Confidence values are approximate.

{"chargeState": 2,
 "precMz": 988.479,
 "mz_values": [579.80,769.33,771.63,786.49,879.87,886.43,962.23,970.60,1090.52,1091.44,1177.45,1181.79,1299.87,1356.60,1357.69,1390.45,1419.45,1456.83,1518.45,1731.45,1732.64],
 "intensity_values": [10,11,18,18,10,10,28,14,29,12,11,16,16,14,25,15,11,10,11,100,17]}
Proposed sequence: EDNNLSLVEYELVNVPE (prob. 0.99)
Intensity explained: 46%
Backbone bonds with an ion: 5 of 16
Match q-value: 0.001
Neutral mass: 1974.943 Da
Residues whose order the peaks leave open: E1-L5, S6-E9, E11-L12, N14-E17
Annotation:
b7-NH3 769.33
y8 962.23
b10 1177.45
y12 1390.45
b12 1419.45
b13 1518.45
y15 or b15 1731.45

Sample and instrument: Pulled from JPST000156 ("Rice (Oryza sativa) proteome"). Material from Oryza sativa was analysed. The sample: material: undifferentiated cultured cells; extract: tryptic digest. Proteins were cut into peptides with trypsin. The data come from LTQ Orbitrap. Fragment tolerance: 0.5 m/z.